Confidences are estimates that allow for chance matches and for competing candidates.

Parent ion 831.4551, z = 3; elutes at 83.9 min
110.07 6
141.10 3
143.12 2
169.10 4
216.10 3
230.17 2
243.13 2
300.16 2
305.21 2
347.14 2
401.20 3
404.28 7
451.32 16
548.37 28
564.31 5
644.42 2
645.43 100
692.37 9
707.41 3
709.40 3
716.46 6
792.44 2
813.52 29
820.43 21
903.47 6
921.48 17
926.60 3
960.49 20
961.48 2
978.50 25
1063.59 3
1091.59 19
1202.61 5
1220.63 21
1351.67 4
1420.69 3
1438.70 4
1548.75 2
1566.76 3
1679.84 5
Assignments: 451.32: y1 +K[TMTpro], 548.37: y2 +P, 645.43: y3 +P, 716.46: y4 +A, 813.52: y5 +P, 926.60: y6 +L, 404.28: b1 +[TMTpro]-V, 564.31: b2 +C[Carbamidomethyl], 692.37: b3 +Q, 820.43: b4 +Q, 921.48: b5 +T, 978.50: b6 +G, 1091.59: b7 +L, 1220.63: b8 +E, 1351.67: b9 +M, 1438.70: b10 +S, 1566.76: b11 +Q, 1679.84: b12 +L, 903.47: b5-H2O, 960.49: b6-H2O, 961.48: b6-NH3, 1202.61: b8-H2O, 1420.69: b10-H2O, 1548.75: b11-H2O, 792.44: a4, 1063.59: a7, 141.10: internal PA-CO, 169.10: internal PA, 216.10: internal SQ, 243.13: internal LE, 300.16: internal GLE, 347.14: internal MSQ, 401.20: internal TGLE, 305.21: cleaved tag
Candidate sequences: {"[TMTpro]-VC[Carbamidomethyl]QQTGLEMSQLPAPPK[TMTpro]": "secure, 99%"}
Mods: a TMTpro tag on the N-terminus, carbamidomethylation on C2 and a TMTpro tag on K17
Molecular formula: C96[13C]14H184N24[15N]4O32S2
Theoretical neutral mass: 2491.3424 Da
Error: +0.4 ppm
Explained intensity: 95%
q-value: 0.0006
Protein's organism: Rattus norvegicus
Precursor neutral mass: 2491.343 Da
Peptide ends: one end was not made by the enzyme

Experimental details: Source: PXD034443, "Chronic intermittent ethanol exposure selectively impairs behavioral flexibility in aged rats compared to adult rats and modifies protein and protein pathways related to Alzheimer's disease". Taxon: Rattus norvegicus. Experimental condition: material: hippocampus; time: young adult (8 weeks old at start); tmt mix: ethanol gavage and water gavage rats; fraction: 5. Peptides were produced with trypsin as the protease. The measurements were made on Q Exactive HF.